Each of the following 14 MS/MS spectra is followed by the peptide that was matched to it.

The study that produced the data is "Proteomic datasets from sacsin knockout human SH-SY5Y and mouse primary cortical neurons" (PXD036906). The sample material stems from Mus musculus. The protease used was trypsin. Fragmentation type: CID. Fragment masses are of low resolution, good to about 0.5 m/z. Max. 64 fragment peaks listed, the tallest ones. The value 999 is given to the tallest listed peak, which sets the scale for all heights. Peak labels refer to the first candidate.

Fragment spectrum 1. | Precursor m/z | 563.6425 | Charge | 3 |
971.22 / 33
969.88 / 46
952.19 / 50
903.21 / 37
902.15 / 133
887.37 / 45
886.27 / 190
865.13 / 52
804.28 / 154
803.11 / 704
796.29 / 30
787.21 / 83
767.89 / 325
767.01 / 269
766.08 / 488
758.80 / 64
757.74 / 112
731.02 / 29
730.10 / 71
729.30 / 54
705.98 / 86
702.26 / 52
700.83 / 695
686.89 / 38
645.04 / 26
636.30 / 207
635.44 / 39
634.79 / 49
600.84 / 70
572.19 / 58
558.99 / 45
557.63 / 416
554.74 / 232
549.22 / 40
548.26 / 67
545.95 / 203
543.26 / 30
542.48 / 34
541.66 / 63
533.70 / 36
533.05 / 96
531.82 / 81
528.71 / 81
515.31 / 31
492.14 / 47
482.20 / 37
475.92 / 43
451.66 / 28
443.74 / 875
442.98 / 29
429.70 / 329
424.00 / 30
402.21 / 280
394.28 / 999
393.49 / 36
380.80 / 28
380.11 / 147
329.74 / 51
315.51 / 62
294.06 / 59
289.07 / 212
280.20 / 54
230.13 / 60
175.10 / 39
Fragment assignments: 289.07 y3, 545.95 y6, 705.98 y7, 803.11 y8, 402.21 y8 2+, 902.15 y9, 451.66 y9 2+, 787.21 b3, 394.28 b3 2+, 886.27 b4, 443.74 b4 2+, 572.19 b6 2+, 636.30 b8 2+, 700.83 b9 2+, 729.30 b10 2+, 757.74 b11 2+, 557.63 parent-H2O 3+, 804.28 y8 isotope, 887.37 b4 isotope, 903.21 y9 isotope
Possible identities:
1) [TMT6plex]-K[TMT6plex]AEVPC[Carbamidomethyl]GAEGGR	99%

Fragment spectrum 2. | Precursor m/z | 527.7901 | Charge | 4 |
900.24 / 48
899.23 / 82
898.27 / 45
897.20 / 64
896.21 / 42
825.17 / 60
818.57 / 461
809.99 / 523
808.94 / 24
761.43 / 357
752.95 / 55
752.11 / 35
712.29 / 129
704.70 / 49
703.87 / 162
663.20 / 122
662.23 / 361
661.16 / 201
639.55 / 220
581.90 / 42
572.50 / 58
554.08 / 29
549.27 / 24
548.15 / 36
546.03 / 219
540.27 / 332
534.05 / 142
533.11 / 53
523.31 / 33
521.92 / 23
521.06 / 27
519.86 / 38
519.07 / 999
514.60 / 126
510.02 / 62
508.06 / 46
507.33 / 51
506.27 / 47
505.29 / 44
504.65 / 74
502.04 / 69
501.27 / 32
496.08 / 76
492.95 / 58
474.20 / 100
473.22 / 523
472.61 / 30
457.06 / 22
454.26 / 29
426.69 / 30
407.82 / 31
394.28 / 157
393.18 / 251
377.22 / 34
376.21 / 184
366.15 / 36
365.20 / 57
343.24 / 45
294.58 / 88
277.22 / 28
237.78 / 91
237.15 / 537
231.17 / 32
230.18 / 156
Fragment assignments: 376.21 y1, 473.22 y2, 237.15 y2 2+, 294.58 y3 2+, 581.90 b9 2+, 639.55 b10 2+, 703.87 b11 2+, 761.43 b12 2+, 818.57 b13 2+, 377.22 y1 isotope, 474.20 y2 isotope
Possible identities:
1) [TMT6plex]-VLVTHQTGPDEDNPK[TMT6plex]	99%

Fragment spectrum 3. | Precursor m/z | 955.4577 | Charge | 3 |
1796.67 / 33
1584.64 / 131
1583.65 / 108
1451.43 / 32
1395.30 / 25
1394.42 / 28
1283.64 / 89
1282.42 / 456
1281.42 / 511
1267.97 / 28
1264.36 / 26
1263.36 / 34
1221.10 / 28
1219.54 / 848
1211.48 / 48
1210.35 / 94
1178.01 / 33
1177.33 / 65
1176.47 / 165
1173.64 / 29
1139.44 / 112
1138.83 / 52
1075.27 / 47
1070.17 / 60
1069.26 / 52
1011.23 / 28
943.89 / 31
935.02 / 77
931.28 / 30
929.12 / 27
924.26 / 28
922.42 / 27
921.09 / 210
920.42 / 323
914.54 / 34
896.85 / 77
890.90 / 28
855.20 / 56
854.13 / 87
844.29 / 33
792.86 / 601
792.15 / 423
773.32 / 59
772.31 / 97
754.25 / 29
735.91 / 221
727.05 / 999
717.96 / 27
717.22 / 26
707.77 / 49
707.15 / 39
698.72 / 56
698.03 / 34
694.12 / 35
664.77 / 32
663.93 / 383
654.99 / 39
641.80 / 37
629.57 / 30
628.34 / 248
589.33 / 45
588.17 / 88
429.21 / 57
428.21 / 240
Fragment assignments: 428.21 y5, 588.17 y6, 844.29 y8, 1069.26 y10, 1281.42 y12, 1394.42 y13, 1451.43 y14, 628.34 b4, 772.31 b6, 663.93 b11 2+, 735.91 b13 2+, 1583.65 b14, 792.86 b14 2+, 1139.44 b20 2+, 1219.54 b21 2+, 1263.36 y12-H2O, 754.25 b6-H2O, 727.05 b13-H2O 2+, 1210.35 b21-H2O 2+ or b21-NH3 2+, 429.21 y5 isotope, 589.33 y6 isotope, 773.32 b6 isotope, 1264.36 y12-H2O isotope, 1282.42 y12 isotope, 1395.30 y13 isotope, 1584.64 b14 isotope
Possible identities:
1) [TMT6plex]-VDLAGSPEQEASGLPDPQQQC[Carbamidomethyl]PPGAS	90%

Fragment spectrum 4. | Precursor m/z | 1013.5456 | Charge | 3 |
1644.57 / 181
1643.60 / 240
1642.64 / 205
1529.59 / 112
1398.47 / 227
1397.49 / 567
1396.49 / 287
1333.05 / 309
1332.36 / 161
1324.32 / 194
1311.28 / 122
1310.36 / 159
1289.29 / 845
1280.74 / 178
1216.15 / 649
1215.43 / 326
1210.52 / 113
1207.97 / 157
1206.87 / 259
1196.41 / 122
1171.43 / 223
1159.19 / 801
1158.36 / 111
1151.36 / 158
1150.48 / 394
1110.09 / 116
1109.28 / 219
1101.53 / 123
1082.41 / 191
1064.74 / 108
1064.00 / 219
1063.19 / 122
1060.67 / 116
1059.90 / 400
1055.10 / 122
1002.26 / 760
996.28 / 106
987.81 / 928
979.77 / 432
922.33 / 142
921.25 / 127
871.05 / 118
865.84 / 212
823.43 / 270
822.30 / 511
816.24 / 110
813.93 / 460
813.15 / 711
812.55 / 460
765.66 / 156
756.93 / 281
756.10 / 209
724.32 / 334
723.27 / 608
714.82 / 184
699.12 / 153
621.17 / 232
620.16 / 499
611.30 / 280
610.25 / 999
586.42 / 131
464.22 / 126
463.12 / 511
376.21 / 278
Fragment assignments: 376.21 y1, 463.12 y2, 610.25 y3, 723.27 y4, 822.30 y5, 1396.49 y10, 1055.10 y16 2+, 1210.52 y19 2+, 620.16 b4, 816.24 b6, 1171.43 b9, 714.82 b11 2+, 1529.59 b12, 765.66 b12 2+, 1642.64 b13, 865.84 b14 2+, 922.33 b15 2+, 979.77 b16 2+, 1059.90 b17 2+, 1109.28 b18 2+, 1158.36 b19 2+, 1215.43 b20 2+, 1332.36 b22 2+, 464.22 y2 isotope, 611.30 y3 isotope, 621.17 b4 isotope, 724.32 y4 isotope, 823.43 y5 isotope, 1643.60 b13 isotope
Possible identities:
1) [TMT6plex]-STTTPVNQIQETISNNC[Carbamidomethyl]VVIFSK[TMT6plex]	99%

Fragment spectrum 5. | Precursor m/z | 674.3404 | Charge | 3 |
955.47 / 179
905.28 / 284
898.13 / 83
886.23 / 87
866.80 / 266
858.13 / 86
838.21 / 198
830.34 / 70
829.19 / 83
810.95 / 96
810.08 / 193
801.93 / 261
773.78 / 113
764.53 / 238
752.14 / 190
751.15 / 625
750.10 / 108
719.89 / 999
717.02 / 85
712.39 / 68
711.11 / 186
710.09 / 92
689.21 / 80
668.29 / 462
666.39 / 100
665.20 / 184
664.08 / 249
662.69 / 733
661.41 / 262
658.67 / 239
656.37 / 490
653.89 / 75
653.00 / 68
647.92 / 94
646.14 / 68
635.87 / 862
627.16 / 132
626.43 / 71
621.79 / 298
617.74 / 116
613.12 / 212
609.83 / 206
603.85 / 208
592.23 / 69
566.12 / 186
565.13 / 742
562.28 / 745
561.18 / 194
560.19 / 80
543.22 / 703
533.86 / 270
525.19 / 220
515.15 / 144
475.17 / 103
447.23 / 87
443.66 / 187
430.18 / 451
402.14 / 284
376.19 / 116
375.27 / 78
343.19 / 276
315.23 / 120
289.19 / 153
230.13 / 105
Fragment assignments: 402.14 y3, 565.13 y4, 664.08 y5, 751.15 y6, 376.19 y6 2+, 898.13 y7, 955.47 y8, 592.23 y10 2+, 656.37 y11 2+, 710.09 b4, 838.21 b5, 533.86 b7 2+, 562.28 b8 2+, 635.87 b9 2+, 866.80 b13 2+, 646.14 y5-H2O, 719.89 b11-H2O 2+, 668.29 parent-H2O 3+, 566.12 y4 isotope, 752.14 y6 isotope
Possible identities:
1) [TMT6plex]-EFGFQNNGFSVYINR	99%

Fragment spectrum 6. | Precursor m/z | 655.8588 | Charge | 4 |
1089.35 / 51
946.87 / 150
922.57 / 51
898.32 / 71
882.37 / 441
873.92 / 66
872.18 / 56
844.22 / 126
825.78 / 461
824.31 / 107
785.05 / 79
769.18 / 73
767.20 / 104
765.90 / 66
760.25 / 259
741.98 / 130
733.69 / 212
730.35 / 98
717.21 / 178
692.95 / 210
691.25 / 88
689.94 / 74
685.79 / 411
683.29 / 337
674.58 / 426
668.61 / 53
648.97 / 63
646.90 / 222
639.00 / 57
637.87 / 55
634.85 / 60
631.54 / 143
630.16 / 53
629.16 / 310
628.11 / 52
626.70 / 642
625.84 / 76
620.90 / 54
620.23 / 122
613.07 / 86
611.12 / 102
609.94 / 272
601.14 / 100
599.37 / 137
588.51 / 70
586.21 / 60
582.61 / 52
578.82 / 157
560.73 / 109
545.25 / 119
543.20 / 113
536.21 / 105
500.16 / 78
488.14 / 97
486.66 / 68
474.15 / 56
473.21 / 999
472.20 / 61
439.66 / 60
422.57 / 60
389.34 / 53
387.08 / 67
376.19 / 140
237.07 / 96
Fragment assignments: 376.19 y1, 536.21 y2, 609.94 y9 2+, 691.25 y10 2+, 741.98 y11 2+, 620.23 b9 2+, 730.35 b11 2+, 765.90 b12 2+, 872.18 b14 2+, 692.95 b10-H2O 2+
Possible identities:
1) [TMT6plex]-MSSELFTLTYGALVTQLC[Carbamidomethyl]K[TMT6plex]	90%

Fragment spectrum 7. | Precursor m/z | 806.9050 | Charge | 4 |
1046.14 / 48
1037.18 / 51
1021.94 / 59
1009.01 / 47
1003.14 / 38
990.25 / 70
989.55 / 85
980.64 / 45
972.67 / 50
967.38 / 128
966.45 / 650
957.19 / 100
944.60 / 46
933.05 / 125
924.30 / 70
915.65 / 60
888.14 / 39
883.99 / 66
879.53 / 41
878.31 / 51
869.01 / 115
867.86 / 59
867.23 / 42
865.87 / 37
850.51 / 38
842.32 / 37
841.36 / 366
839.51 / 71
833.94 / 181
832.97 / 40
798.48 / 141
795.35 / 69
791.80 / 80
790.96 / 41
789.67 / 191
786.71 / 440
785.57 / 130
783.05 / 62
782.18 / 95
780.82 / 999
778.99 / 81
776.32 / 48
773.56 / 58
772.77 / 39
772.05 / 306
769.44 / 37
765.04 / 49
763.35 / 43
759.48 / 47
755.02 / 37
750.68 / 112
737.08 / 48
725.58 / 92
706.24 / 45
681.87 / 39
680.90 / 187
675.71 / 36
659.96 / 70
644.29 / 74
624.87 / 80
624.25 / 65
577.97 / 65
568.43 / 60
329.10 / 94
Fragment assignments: 329.10 y3, 725.58 y10 2+, 789.67 y11 2+, 869.01 y13 2+, 933.05 y14 2+, 989.55 y15 2+, 1046.14 y16 2+, 680.90 b9 2+, 780.82 b11 2+
Possible identities:
1) [TMT6plex]-QLDQC[Carbamidomethyl]EMILQASEYEDLENK[TMT6plex]PGR	90%

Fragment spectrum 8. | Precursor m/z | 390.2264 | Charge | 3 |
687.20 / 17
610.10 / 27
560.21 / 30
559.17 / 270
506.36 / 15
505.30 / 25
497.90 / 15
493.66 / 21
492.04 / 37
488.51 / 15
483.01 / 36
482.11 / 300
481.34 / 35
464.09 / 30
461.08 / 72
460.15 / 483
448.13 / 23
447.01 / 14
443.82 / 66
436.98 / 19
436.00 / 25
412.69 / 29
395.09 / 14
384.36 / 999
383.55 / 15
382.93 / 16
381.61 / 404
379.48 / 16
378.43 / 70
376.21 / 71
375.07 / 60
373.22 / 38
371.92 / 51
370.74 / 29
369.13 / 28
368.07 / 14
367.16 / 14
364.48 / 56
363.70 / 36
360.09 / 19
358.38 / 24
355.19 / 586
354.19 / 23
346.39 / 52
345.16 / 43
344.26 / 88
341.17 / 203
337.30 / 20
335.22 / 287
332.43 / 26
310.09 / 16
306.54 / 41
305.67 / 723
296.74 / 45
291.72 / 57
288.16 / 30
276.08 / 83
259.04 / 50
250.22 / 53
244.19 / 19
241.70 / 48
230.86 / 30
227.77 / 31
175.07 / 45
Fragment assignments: 175.07 y1, 276.08 y2, 460.15 y4, 559.17 y5, 344.26 y6 2+, 412.69 y7 2+, 482.11 b2, 305.67 b3 2+, 355.19 b4 2+, 259.04 y2-NH3, 335.22 y6-H2O 2+, 464.09 b2-H2O, 381.61 b5-H2O 2+, 384.36 parent-H2O 3+, 461.08 y4 isotope, 483.01 b2 isotope, 560.21 y5 isotope
Possible identities:
1) [TMT6plex]-DHQVALTR	95%

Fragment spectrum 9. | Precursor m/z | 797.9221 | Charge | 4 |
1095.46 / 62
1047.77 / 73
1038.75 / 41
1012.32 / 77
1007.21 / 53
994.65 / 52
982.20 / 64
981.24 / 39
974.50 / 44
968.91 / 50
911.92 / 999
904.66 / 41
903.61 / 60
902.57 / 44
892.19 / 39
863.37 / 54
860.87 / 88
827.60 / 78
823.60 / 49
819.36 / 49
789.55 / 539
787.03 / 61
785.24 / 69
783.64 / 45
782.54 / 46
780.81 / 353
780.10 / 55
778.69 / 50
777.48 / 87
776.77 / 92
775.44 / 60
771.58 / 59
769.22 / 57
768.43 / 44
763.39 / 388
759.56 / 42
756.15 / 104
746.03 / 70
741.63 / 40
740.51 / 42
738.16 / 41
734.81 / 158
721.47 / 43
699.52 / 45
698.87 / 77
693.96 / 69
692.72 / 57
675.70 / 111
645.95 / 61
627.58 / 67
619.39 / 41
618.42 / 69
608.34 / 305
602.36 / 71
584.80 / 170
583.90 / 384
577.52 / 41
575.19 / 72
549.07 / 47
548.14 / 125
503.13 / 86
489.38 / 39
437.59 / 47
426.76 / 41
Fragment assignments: 489.38 y2, 602.36 y3, 734.81 y11 2+, 911.92 y15 2+, 608.34 y15 3+, 503.13 b3, 583.90 b9 2+
Possible identities:
1) [TMT6plex]-DTGAFTC[Carbamidomethyl]IASNPAGEATQTVDLHIIK[TMT6plex]	99%

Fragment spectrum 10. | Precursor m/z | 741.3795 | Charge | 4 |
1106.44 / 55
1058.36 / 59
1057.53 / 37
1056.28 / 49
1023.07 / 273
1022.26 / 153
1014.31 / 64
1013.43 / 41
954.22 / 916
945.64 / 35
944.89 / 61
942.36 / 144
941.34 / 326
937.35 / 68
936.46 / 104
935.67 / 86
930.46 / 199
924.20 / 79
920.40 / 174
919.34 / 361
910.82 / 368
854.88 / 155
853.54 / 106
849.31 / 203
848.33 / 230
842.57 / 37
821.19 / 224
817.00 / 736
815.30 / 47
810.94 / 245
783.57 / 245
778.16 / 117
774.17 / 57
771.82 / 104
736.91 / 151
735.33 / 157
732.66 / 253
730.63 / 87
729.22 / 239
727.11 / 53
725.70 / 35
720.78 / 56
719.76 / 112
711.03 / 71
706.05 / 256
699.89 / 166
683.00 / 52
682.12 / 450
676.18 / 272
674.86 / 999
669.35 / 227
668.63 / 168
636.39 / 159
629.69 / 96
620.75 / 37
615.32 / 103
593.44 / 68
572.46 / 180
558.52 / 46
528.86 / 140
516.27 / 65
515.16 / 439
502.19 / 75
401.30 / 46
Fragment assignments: 401.30 y3, 502.19 y4, 615.32 y5, 778.16 y6, 941.34 y7, 771.82 y10 2+, 853.54 y11 2+, 910.82 y12 2+, 1022.26 y14 2+, 682.12 y14 3+, 817.00 y18 3+, 515.16 b3, 735.33 b5, 848.33 b6, 919.34 b7, 572.46 b9 2+, 629.69 b10 2+, 711.03 b11 2+, 674.86 b14 3+, 729.22 b15 3+, 783.57 b16 3+, 821.19 b17 3+, 528.86 b8 2+ or y8 2+, 636.39 y13 3+ or b13 3+, 954.22 b13 2+ or y13 2+, 736.91 parent-H2O 4+, 516.27 b3 isotope, 920.40 b7 isotope, 942.36 y7 isotope
Possible identities:
1) [TMT6plex]-IGDYGLAHSNYK[TMT6plex]EDYYLTPER	99%

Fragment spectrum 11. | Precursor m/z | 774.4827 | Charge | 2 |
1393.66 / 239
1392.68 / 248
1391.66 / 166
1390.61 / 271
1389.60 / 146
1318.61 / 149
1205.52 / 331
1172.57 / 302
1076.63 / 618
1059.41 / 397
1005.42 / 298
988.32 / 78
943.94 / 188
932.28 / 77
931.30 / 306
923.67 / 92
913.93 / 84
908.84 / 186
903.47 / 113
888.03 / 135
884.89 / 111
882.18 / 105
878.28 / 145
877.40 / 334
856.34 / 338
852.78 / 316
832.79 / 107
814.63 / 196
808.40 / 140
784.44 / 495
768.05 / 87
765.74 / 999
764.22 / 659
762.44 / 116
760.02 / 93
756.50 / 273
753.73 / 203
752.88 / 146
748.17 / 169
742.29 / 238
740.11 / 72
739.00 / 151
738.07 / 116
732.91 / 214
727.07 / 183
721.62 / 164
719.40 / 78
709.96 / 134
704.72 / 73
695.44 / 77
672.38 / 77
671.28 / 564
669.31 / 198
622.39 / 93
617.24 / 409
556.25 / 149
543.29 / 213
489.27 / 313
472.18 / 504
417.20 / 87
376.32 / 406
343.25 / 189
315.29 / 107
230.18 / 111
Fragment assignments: 376.32 y1, 489.27 y2, 617.24 y3, 764.22 y4, 877.40 y5, 1005.42 y6, 1076.63 y7, 1205.52 y8, 343.25 b1, 472.18 b2, 543.29 b3, 671.28 b4, 784.44 b5, 931.30 b6, 1059.41 b7, 1172.57 b8, 988.32 y6-NH3, 315.29 a1, 903.47 a6, 765.74 parent-H2O 2+, 672.38 b4 isotope, 878.28 y5 isotope, 932.28 b6 isotope
Possible identities:
1) [TMT6plex]-LEAQLFQLK[TMT6plex]	99%

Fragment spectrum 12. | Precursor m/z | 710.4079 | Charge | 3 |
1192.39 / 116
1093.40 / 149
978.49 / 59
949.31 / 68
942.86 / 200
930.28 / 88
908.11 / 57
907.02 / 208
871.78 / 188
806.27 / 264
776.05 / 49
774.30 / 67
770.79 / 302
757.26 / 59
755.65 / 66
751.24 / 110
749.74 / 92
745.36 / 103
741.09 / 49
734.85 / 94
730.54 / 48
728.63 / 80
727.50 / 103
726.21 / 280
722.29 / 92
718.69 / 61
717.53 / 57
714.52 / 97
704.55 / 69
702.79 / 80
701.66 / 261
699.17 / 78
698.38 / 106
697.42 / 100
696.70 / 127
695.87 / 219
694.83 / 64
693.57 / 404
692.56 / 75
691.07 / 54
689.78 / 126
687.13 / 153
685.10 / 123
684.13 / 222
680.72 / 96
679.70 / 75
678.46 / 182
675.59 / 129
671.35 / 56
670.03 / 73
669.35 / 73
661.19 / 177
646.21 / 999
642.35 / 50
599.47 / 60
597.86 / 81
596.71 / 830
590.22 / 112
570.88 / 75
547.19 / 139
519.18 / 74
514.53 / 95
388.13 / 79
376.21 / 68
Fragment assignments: 388.13 y4, 590.22 y6, 661.19 y7, 774.30 y8, 547.19 b3, 570.88 b10 2+, 599.47 b11 2+, 678.46 b13 2+, 734.85 b14 2+, 770.79 b15 2+, 806.27 b16 2+, 871.78 b17 2+, 907.02 b18 2+, 942.86 b19 2+, 757.26 y8-NH3, 669.35 b13-H2O 2+, 704.55 parent-H2O 3+
Possible identities:
1) [TMT6plex]-VFAAGPLAALGASLAAMAAAR	90%

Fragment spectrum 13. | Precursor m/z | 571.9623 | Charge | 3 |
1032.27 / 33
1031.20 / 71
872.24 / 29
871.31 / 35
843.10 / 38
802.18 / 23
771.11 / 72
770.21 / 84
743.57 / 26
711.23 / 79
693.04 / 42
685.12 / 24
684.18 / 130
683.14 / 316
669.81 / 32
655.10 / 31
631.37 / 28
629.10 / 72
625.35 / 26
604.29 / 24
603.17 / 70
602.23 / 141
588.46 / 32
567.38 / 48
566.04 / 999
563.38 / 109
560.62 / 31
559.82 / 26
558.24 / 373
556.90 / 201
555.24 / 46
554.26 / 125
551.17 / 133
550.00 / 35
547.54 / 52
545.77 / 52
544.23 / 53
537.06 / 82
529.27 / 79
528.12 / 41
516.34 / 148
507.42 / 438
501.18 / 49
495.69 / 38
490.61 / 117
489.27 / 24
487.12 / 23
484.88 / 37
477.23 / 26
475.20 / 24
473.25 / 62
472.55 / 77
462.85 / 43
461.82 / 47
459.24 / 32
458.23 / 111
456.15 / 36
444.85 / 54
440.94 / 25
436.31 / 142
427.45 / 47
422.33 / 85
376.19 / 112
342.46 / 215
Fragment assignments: 458.23 y3, 683.14 y5, 342.46 y5 2+, 843.10 y6, 422.33 y6 2+, 472.55 y7 2+, 556.90 y9 2+, 602.23 b3, 871.31 b6, 436.31 b6 2+, 1031.20 b7, 516.34 b7 2+, 770.21 b5 or b11 2+, 566.04 parent-H2O 3+, 459.24 y3 isotope, 603.17 b3 isotope, 684.18 y5 isotope, 1032.27 b7 isotope
Possible identities:
1) [TMT6plex]-WSVPATC[Carbamidomethyl]PQPWR	90%

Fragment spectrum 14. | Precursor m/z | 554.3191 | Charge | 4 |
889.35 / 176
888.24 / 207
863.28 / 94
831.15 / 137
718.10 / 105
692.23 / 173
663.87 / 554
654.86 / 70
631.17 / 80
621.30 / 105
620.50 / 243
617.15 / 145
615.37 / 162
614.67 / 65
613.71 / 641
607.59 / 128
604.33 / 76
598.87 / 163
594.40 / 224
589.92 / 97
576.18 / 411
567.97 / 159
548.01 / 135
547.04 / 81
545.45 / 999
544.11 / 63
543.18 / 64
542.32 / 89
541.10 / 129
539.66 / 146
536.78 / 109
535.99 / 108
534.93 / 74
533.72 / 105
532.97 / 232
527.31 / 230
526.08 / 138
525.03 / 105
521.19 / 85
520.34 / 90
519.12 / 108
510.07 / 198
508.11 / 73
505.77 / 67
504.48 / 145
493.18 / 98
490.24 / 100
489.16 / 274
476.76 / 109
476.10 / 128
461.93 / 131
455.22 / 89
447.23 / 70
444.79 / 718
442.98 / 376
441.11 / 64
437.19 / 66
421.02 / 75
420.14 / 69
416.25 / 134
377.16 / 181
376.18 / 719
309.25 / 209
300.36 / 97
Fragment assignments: 376.18 y1, 489.16 y2, 617.15 y3, 615.37 y9 2+, 663.87 y10 2+, 692.23 y11 2+, 718.10 b4, 888.24 b6, 444.79 b6 2+, 654.86 y10-H2O 2+, 863.28 b14 2+ or y14 2+, 377.16 y1 isotope
Possible identities:
1) [TMT6plex]-LFLDLGPPQGNSEQIK[TMT6plex]	99%